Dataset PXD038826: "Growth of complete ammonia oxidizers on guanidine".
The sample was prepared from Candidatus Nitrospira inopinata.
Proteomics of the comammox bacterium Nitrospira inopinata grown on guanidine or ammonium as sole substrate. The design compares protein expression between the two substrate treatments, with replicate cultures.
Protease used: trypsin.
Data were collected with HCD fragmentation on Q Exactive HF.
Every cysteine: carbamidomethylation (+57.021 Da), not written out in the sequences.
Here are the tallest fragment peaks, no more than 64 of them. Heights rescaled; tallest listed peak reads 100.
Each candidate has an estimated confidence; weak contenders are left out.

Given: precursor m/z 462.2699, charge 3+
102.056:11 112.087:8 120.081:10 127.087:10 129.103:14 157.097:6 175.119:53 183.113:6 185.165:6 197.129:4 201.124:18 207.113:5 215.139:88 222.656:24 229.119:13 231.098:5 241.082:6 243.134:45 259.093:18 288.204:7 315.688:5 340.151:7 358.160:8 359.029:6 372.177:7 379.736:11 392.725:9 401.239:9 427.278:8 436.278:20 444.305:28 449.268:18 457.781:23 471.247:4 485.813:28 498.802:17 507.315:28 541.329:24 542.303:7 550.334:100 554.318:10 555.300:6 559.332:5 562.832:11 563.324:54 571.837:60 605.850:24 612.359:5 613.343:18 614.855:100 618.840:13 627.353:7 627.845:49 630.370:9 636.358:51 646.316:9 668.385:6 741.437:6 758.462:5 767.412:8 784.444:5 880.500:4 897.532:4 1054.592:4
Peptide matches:
  IEEVLK(+43.01)ADLRR | fair, 80%
Annotation: immonium E 102.056, immonium R-NH3 112.087, y_1 175.119, int EV-CO 201.124, a_2 215.139, y_3++ 222.656, int EV 229.119, int EE-CO 231.098, int EE-H2O 241.082, b_2 243.134, int EE 259.093, y_5++ 315.688, int EEV-H2O 340.151, int EEV 358.160, b_3 372.177, y_6-NH3++ 392.725, y_6++ 401.239, y_3-NH3 427.278, y_3 444.305, y_7-NH3++ 449.268, y_7++ 457.781, b_4 471.247, y_8-NH3++ 498.802, y_8++ 507.315, y_4-NH3 542.303, y_4 559.332, y_9-H2O++ 562.832, y_9-NH3++ 563.324, y_9++ 571.837, b_10++ 605.850, y_5-H2O 612.359, y_5-NH3 613.343, y_10-H2O++ 627.353, y_10-NH3++ 627.845, y_5 630.370, y_10++ 636.358, y_6-NH3 784.444, y_7-NH3 897.532